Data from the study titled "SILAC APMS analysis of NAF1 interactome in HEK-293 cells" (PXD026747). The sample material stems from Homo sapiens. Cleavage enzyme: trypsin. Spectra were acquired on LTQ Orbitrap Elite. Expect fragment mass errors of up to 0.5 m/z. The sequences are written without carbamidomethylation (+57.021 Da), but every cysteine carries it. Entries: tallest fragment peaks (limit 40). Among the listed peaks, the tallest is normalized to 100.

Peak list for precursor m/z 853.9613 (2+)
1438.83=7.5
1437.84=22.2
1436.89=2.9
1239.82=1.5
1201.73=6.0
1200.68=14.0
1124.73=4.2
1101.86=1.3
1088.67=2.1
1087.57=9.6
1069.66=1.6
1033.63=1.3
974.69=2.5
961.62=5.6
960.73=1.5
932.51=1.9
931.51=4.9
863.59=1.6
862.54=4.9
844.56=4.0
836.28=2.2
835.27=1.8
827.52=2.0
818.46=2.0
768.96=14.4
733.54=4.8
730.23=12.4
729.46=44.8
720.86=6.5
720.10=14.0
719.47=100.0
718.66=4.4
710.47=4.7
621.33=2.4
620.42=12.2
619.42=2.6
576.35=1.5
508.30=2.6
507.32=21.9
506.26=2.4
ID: GLVPTDYVEILPSDGK[Label:2H(4)], confident
Matched intensity: 70%
Backbone bonds with an ion: 8 of 15
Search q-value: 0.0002
Source protein: Sorting nexin-9 (SNX9, Q9Y5X1)
Protein positions: 50-65
Measured neutral mass: 1705.908 Da
Annotation: y13(2+) 719.47, y13 1437.84, y5 507.32, y14(2+) 768.96, b11 1200.68, y6 620.42, b10 1087.57, y13+i 1438.83, b11+i 1201.73, y9 961.62, y8 862.54, y7 733.54, y13-18(2+) 710.47, y10 1124.73, y8-18 844.56, y5+i 508.30, b9 974.69, y6+i 621.33, b10+i 1088.67, b8-18 827.52, b10-18 1069.66, y8+i 863.59